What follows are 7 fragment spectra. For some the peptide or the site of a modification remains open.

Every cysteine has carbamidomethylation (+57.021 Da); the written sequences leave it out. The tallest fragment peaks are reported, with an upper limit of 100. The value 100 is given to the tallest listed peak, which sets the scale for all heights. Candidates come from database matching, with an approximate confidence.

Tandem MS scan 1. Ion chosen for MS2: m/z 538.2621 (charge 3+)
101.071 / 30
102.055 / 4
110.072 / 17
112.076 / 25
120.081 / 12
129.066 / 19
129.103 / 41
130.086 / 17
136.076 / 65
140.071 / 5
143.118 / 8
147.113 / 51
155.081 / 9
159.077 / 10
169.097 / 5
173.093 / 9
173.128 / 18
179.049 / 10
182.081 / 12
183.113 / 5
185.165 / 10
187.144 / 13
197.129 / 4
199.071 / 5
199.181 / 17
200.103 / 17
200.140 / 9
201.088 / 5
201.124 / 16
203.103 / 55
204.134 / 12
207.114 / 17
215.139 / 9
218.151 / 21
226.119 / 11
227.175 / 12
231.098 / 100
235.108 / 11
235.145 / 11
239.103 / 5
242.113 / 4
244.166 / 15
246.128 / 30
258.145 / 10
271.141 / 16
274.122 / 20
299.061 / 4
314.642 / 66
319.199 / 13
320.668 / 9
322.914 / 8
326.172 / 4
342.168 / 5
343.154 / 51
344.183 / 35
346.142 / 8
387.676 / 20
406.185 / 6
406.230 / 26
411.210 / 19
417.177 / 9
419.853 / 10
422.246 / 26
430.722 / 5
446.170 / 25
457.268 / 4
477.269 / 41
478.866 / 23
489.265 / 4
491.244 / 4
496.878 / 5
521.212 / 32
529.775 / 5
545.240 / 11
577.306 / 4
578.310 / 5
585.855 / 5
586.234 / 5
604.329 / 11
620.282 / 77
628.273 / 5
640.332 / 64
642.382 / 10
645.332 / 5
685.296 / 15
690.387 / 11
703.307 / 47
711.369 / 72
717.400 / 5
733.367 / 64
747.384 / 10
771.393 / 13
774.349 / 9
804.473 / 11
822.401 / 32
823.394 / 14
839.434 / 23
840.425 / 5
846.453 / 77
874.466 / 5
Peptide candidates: {"(carb)-MVGDVTGAQAYASTAK": "very strong"}
Identified fragments:
711.369,y7
136.076,Y immonium
640.332,y6
147.113,y1
703.307,b7
477.269,y5
129.103,y1-H2O
822.401,y8-NH3
246.128,a2
101.071,Q immonium
406.230,y4
446.170,b4
839.434,y8
218.151,y2
274.122,b2
411.210,y8-H2O++
130.086,y1-NH3
271.141,internal-AQA
201.124,y2-NH3
685.296,b7-H2O
319.199,y3
545.240,b5
258.145,internal-VTG
774.349,b8
320.668,y6++
200.140,y2-H2O
628.273,b6-H2O

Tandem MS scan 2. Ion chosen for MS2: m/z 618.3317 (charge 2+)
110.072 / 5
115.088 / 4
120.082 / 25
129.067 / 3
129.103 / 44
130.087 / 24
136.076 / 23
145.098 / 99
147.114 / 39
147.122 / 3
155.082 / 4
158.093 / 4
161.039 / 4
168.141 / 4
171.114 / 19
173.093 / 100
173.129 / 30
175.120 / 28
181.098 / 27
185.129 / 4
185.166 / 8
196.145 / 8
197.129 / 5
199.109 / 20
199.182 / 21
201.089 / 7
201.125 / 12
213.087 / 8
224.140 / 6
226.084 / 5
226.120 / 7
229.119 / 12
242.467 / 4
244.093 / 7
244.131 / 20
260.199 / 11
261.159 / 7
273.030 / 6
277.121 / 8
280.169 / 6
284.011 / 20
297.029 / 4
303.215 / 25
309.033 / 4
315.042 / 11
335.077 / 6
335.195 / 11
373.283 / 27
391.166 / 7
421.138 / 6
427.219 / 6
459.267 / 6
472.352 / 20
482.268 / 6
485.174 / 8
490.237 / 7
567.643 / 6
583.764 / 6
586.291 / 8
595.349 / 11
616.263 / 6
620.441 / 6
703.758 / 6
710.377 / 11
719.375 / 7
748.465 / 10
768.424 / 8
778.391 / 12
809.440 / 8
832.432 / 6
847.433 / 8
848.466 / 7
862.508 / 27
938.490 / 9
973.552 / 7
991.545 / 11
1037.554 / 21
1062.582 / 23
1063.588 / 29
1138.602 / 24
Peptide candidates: {"TAAENEFVLLK isolated at M+1": "moderate", "TAAEN(deam)EFVLLK": "very weak"}
Identified fragments for the first candidate:
173.093,b2
145.098,a2
129.103,y1-H2O
147.114,y1
1063.588,y9 iso1
373.283,y3
862.508,y7
120.082,F immonium
130.087,y1-NH3
1062.582,y9
472.352,y4
244.131,b3
260.199,y2
991.545,y8
748.465,y6
277.121,internal-EF
226.120,b3-H2O
201.089,internal-AE
391.166,internal-NEF
244.093,internal-EN
616.263,b6
226.084,internal-EN-H2O
155.082,b2-H2O

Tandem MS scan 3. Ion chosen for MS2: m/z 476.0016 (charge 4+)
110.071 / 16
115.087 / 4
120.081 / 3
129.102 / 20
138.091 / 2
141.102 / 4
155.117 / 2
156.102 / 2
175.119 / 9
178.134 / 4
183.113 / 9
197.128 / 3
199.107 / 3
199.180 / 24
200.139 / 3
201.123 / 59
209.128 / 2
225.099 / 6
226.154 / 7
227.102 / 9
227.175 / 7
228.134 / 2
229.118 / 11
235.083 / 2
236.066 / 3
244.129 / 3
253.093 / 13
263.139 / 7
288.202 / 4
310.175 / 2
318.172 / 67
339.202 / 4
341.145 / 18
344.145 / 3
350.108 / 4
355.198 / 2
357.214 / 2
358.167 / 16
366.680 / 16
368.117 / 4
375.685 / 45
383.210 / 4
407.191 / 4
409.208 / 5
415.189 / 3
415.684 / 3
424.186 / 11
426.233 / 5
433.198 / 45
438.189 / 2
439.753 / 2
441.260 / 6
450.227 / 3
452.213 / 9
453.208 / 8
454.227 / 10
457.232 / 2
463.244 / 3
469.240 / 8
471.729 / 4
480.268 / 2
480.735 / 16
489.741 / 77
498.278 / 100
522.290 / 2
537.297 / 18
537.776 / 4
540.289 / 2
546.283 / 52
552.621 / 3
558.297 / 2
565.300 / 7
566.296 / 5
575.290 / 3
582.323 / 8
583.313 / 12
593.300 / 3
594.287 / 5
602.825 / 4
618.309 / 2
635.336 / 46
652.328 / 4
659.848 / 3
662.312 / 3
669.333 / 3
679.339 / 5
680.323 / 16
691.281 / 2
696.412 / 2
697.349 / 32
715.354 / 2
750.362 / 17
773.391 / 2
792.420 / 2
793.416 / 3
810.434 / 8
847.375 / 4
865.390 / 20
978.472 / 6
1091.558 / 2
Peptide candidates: {"DLKPENILLDDNM(ox)NIK": "strong"}
Identified fragments:
489.741,y8++
318.172,y5++
201.123,a2
546.283,y9++
635.336,y5
433.198,y7++
375.685,y6++
697.349,b6
865.390,y7
750.362,y6
480.735,y8-H2O++
680.323,b6-NH3
366.680,y6-H2O++
583.313,b5
424.186,y7-H2O++
229.118,b2
810.434,b7
565.300,b5-H2O
978.472,y8
566.296,b5-NH3
679.339,b6-H2O
602.825,y10++
537.776,y9-NH3++
847.375,y7-H2O
339.202,b3-H2O
793.416,b7-NH3
659.848,y11++
715.354,y12-H2O++
1091.558,y9
558.297,y14+++
357.214,b3
618.309,y5-NH3
792.420,b7-H2O

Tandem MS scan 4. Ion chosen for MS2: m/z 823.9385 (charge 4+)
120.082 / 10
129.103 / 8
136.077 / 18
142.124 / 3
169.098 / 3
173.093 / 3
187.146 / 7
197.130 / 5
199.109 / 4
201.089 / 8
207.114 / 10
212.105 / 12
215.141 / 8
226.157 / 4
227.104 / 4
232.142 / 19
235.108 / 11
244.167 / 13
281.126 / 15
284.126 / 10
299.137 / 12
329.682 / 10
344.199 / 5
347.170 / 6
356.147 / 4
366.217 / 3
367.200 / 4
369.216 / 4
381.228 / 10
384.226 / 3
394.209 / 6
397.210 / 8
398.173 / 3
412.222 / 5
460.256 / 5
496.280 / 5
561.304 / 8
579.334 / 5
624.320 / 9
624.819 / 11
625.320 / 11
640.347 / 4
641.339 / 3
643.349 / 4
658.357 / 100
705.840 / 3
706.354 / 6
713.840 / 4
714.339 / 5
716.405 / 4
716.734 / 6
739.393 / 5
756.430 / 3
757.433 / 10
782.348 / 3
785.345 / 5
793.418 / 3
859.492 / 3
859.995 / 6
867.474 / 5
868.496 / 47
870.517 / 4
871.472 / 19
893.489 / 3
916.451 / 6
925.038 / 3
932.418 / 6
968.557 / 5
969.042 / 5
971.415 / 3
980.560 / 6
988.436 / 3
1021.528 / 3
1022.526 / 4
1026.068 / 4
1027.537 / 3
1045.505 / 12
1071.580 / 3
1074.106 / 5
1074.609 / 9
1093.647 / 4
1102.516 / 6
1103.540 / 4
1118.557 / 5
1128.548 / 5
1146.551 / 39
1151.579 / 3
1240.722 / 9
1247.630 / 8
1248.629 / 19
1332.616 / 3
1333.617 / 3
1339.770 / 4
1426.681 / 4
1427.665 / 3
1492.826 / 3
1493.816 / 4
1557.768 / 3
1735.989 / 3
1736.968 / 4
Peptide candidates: {"ITFPREGDETPNSIPADIVFIIKDKDHPK": "very strong"}
Identified fragments:
868.496,y15++
1146.551,b10
281.126,internal-PNS-H2O
244.167,y2
299.137,internal-PNS
1045.505,b9
284.126,internal-PAD
120.082,F immonium
381.228,y3
1240.722,y10
1074.609,y19++ iso1
397.210,internal-IPAD
129.103,y1-H2O
215.141,b2
187.146,a2
716.734,y19+++ iso1
916.451,b8
980.560,y8
859.995,y15-H2O++ iso1
968.557,y17++
867.474,y7
496.280,internal-PADIV
1118.557,a10
1074.106,y19++
412.222,internal-PNSI
344.199,b3-H2O
1128.548,b10-H2O
714.339,b13-H2O++ iso1
197.130,b2-H2O
579.334,y15+++
369.216,internal-SIPA
643.349,internal-PADIVF
713.840,b13-H2O++
716.405,y19+++
1093.647,y9
1426.681,b13-H2O
226.157,y2-H2O
1427.665,b13-NH3
859.492,y15-H2O++
1557.768,b14
925.038,y16++
1735.989,y15

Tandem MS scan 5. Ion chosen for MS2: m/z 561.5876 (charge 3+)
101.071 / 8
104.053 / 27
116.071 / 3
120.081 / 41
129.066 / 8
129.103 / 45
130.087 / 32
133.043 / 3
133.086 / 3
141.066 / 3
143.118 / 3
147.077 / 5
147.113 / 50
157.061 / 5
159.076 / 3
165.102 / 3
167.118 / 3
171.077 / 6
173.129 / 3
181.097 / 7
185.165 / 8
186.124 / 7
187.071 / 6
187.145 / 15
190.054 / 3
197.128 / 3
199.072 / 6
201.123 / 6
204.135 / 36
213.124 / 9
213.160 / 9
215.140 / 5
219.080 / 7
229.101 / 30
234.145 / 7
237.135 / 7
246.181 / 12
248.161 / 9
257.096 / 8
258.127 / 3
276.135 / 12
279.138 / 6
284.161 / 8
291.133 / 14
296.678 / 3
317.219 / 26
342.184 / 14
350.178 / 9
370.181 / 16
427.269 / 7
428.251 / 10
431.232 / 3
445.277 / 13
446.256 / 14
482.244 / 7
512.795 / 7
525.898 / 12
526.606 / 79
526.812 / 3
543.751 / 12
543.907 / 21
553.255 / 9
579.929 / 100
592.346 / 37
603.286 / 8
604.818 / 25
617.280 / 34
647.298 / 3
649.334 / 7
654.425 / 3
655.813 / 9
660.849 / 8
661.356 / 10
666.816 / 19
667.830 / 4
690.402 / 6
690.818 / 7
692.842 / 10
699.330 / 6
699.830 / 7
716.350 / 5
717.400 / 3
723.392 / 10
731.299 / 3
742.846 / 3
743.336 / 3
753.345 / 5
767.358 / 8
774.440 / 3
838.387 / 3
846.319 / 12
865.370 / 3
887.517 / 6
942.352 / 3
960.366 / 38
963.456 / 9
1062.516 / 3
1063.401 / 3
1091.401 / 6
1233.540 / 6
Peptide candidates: {"(pyro)-QSSSSRDDNMFQIGK": "very strong"}
Identified fragments:
147.113,y1
129.103,y1-H2O
120.081,F immonium
960.366,b9
592.346,y5
204.135,y2
130.087,y1-NH3
104.053,M immonium
317.219,y3
445.277,y4
846.319,b8
428.251,y4-NH3
723.392,y6
655.813,y11++
603.286,y10-H2O++
101.071,Q immonium
699.830,y12++ iso1
690.818,y12-NH3++
427.269,y4-H2O
186.124,y2-H2O
171.077,a2
699.330,y12++
199.072,b2
1091.401,b10
742.846,y13++
647.298,y11-NH3++
296.678,y5++
942.352,b9-H2O
731.299,b7

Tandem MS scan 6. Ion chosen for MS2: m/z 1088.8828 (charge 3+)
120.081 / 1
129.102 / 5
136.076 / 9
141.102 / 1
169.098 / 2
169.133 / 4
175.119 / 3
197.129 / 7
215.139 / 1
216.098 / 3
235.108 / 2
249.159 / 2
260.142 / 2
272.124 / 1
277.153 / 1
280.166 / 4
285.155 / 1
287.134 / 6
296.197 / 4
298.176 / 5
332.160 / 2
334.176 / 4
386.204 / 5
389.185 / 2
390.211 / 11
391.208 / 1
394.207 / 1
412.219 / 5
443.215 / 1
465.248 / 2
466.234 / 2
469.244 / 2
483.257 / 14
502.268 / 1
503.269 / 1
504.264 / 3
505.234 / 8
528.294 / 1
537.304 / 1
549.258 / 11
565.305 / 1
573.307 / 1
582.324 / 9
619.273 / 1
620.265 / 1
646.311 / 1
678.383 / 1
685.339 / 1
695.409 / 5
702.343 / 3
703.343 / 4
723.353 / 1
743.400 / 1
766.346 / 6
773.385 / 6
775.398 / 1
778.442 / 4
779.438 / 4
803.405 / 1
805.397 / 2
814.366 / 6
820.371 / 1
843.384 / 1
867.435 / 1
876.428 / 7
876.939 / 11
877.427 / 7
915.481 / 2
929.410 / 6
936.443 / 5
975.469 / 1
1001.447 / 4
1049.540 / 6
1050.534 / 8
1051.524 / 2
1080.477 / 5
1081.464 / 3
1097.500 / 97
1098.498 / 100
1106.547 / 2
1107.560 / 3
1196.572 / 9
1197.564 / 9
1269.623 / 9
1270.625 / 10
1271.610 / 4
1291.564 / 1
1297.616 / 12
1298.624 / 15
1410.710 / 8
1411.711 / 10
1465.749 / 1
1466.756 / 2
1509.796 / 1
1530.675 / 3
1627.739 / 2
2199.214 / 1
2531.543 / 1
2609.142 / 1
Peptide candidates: {"MKETAEAYLGQ(deam)PVKHAVITVPAYFNDSQR": "moderate", "MKETAEAYLGQPVKHAVITVPAYFNDSQR isolated at M+1": "very weak"}
Identified fragments for the first candidate:
1098.498,y9 iso1
1097.500,y9
1298.624,y11 iso1
1297.616,y11
549.258,y9++
390.211,y3
1411.711,y12 iso1
136.076,Y immonium
1196.572,y10
505.234,y4
1410.710,y12
929.410,y7
766.346,y6
1080.477,y9-NH3
298.176,internal-TVP
334.176,internal-YLG
280.166,internal-TVP-H2O
175.119,y1
389.185,b3
332.160,internal-PAY
260.142,b2
619.273,y5
120.081,F immonium
272.124,internal-AEA

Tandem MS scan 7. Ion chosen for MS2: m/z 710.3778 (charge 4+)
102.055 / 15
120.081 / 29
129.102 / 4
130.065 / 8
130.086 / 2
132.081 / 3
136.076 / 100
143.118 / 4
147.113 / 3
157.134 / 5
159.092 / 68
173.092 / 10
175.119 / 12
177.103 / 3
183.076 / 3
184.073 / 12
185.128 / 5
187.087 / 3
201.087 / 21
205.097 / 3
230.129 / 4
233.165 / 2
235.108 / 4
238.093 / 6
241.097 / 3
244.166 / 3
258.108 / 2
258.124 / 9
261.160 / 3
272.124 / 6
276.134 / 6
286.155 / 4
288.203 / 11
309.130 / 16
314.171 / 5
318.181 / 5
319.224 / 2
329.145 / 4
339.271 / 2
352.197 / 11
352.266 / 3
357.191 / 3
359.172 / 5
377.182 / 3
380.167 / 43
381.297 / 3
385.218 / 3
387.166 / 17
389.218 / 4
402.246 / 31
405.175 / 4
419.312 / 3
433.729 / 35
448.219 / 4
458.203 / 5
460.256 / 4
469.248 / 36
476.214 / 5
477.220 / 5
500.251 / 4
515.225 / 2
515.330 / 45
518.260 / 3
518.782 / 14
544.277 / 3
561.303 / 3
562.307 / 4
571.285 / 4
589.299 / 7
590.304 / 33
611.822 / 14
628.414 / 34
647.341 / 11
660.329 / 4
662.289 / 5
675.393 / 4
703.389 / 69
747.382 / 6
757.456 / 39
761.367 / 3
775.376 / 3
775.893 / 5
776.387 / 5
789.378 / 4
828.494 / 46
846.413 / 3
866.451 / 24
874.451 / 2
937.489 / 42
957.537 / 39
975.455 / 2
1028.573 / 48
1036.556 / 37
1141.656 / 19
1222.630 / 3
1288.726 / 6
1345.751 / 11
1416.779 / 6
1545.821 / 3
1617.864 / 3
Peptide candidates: {"(carb)-GHAAPILYAVWAEAGFLAEAELLNLR": "very strong"}
Identified fragments:
136.076,Y immonium
703.389,b7
159.092,W immonium
1028.573,y9
828.494,y7
515.330,y4
380.167,b4
937.489,b9
957.537,y8
757.456,y6
1036.556,b10
469.248,b9++
433.729,b8++
628.414,y5
590.304,b6
402.246,y3
120.081,F immonium
866.451,b8
201.087,internal-AE
1141.656,y10
387.166,internal-WAE
309.130,b3
102.055,E immonium
518.782,b10++
611.822,b11++
175.119,y1
352.197,b7++
1345.751,y12
647.341,b12++
288.203,y2
173.092,internal-AE-CO
258.124,internal-WA
272.124,internal-AEA
1288.726,y11
1416.779,y13
276.134,internal-AGF
238.093,b2
747.382,b14++
776.387,b15++ iso1
185.128,internal-LA
477.220,b5
458.203,internal-WAEA
314.171,internal-LAE
318.181,internal-GFL
775.893,b15++
157.134,internal-LA-CO
389.218,internal-AGFL
675.393,a7
405.175,internal-EAGF
230.129,internal-WA-CO
329.145,internal-AEAG
562.307,a6
235.108,internal-YA
286.155,internal-VW
183.076,internal-AE-H2O
1545.821,y14
177.103,internal-GF-CO
357.191,internal-AVW
1222.630,b11
385.218,y3-NH3
205.097,internal-GF
261.160,internal-FL
233.165,internal-FL-CO
258.108,internal-EAG

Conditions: The sample was taken from Homo sapiens. enzyme=trypsin. Precursor fragmentation: HCD.